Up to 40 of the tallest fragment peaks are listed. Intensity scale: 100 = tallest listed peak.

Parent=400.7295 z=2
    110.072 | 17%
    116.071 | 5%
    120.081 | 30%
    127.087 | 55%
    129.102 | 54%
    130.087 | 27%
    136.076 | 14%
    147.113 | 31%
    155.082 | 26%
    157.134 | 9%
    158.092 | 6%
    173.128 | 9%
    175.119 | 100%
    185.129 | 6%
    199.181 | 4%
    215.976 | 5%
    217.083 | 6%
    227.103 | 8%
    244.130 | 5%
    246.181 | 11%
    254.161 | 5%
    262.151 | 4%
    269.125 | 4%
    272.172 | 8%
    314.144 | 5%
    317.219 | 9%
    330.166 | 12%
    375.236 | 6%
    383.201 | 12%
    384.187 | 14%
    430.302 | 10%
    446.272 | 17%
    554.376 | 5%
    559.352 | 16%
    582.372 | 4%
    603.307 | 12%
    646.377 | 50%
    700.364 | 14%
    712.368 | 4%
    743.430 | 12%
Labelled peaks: a2 127.09; y1-H2O 129.10; y1-NH3 130.09; y1 147.11; b2 155.08; y2 246.18; y3 317.22; int SEL 330.17; y4 430.30; y6 646.38; y7 743.43
Sequence: GPSELAVK (99%)
Mods: none
Theoretical neutral mass: 799.4440 Da
Error: +0.6 ppm
Matched intensity: 45%
Bonds covered: 6 of 7
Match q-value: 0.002
Measured neutral mass: 799.444 Da
Peptide ends: one end was not made by the enzyme

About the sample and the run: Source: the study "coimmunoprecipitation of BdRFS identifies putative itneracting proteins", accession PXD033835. In terms of species, the sample is from Brachypodium distachyon. The sample: material: leaf; health: healthy; extract: co-immunoprecipitation eluate, in-gel trypsin digest. The peptides come from proteins digested with trypsin. The data come from Q Exactive HF. Fragment peaks have been charge-reduced to 1+ wherever their charge could be determined.